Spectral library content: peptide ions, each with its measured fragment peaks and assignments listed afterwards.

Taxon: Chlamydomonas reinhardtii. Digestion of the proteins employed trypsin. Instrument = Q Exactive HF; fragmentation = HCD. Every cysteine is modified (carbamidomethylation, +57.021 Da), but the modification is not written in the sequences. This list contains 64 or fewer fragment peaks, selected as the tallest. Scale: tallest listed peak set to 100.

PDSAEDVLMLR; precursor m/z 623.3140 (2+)
	m/z 86.097 intensidad 68 imm L/I
	m/z 97.379 intensidad 50
	m/z 101.071 intensidad 9
	m/z 101.088 intensidad 9
	m/z 110.072 intensidad 39
	m/z 112.087 intensidad 10 imm R-NH3
	m/z 115.087 intensidad 8
	m/z 116.071 intensidad 9
	m/z 120.081 intensidad 70
	m/z 127.086 intensidad 9
	m/z 129.102 intensidad 19
	m/z 130.086 intensidad 11
	m/z 136.076 intensidad 9
	m/z 141.102 intensidad 13
	m/z 155.081 intensidad 11
	m/z 158.093 intensidad 15 y1-NH3
	m/z 159.076 intensidad 10 int(SA)
	m/z 175.119 intensidad 88 y1
	m/z 182.146 intensidad 8
	m/z 185.092 intensidad 82 a2
	m/z 187.107 intensidad 10 int(DV-CO)
	m/z 196.367 intensidad 9
	m/z 213.086 intensidad 100 b2
	m/z 213.159 intensidad 10 int(VL)
	m/z 215.103 intensidad 16 int(DV)
	m/z 219.149 intensidad 16
	m/z 243.138 intensidad 8
	m/z 245.076 intensidad 18 int(ED)
	m/z 245.131 intensidad 21 int(LM)
	m/z 256.092 intensidad 20
	m/z 267.110 intensidad 11
	m/z 271.177 intensidad 22 y2-NH3
	m/z 282.107 intensidad 26 b3-H2O
	m/z 300.118 intensidad 48 b3
	m/z 325.148 intensidad 13
	m/z 328.188 intensidad 11 int(DVL)
	m/z 353.144 intensidad 14 b4-H2O
	m/z 402.215 intensidad 16 y3-NH3
	m/z 403.147 intensidad 10 int(DSAE)
	m/z 411.125 intensidad 8
	m/z 411.225 intensidad 10
	m/z 419.240 intensidad 19 y3
	m/z 438.765 intensidad 12
	m/z 439.226 intensidad 8
	m/z 488.598 intensidad 10
	m/z 498.264 intensidad 16
	m/z 532.324 intensidad 21 y4
	m/z 615.225 intensidad 12 b6
	m/z 626.933 intensidad 10
	m/z 631.394 intensidad 67 y5
	m/z 647.472 intensidad 10
	m/z 746.415 intensidad 28 y6
	m/z 875.467 intensidad 41 y7
	m/z 946.510 intensidad 16 y8
	m/z 1023.893 intensidad 11
	m/z 1033.540 intensidad 46 y9
	m/z 1130.538 intensidad 11 y10-H2O
	m/z 1148.563 intensidad 59 y10
Match confidence: 0.99

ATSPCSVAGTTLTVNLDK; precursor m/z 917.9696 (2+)
	m/z 129.102 intensidad 42 y1-H2O
	m/z 130.086 intensidad 25 y1-NH3
	m/z 133.043 intensidad 30 imm C(cam)
	m/z 136.076 intensidad 17
	m/z 145.097 intensidad 16 a2
	m/z 147.113 intensidad 36 y1
	m/z 155.081 intensidad 29 b2-H2O
	m/z 157.097 intensidad 22
	m/z 158.092 intensidad 12
	m/z 159.092 intensidad 17
	m/z 167.081 intensidad 20
	m/z 169.097 intensidad 14
	m/z 173.092 intensidad 24 b2
	m/z 173.128 intensidad 16
	m/z 175.119 intensidad 50
	m/z 175.144 intensidad 13
	m/z 185.092 intensidad 30
	m/z 197.129 intensidad 15
	m/z 201.124 intensidad 16
	m/z 212.103 intensidad 17
	m/z 214.119 intensidad 18
	m/z 215.139 intensidad 17
	m/z 224.102 intensidad 14
	m/z 225.086 intensidad 14
	m/z 226.119 intensidad 20
	m/z 228.135 intensidad 19 int(VAG)
	m/z 230.095 intensidad 56
	m/z 236.103 intensidad 30
	m/z 242.113 intensidad 35 b3-H2O
	m/z 248.071 intensidad 12
	m/z 254.113 intensidad 36
	m/z 258.090 intensidad 100
	m/z 262.140 intensidad 39 y2
	m/z 295.142 intensidad 16
	m/z 298.177 intensidad 13
	m/z 311.171 intensidad 14
	m/z 313.152 intensidad 11
	m/z 315.166 intensidad 14 int(TVN)
	m/z 323.134 intensidad 14
	m/z 327.111 intensidad 49 int(SPC-H2O)
	m/z 339.130 intensidad 53
	m/z 343.160 intensidad 16 int(NLD)
	m/z 345.122 intensidad 62 int(SPC)
	m/z 355.197 intensidad 12
	m/z 369.212 intensidad 12
	m/z 375.225 intensidad 23 y3
	m/z 416.197 intensidad 14
	m/z 426.178 intensidad 30
	m/z 428.252 intensidad 11 int(LTVN)
	m/z 444.189 intensidad 16 int(PCSV)
	m/z 458.205 intensidad 26
	m/z 472.241 intensidad 13 y4-NH3
	m/z 486.202 intensidad 11
	m/z 489.268 intensidad 59 y4
	m/z 513.211 intensidad 12
	m/z 588.334 intensidad 23 y5
	m/z 689.378 intensidad 24 y6
	m/z 776.398 intensidad 20
	m/z 802.458 intensidad 12
	m/z 873.372 intensidad 14
	m/z 903.513 intensidad 12 y8
	m/z 1061.590 intensidad 31 y10
	m/z 1132.620 intensidad 31 y11
	m/z 1318.722 intensidad 13 y13
Match confidence: 0.99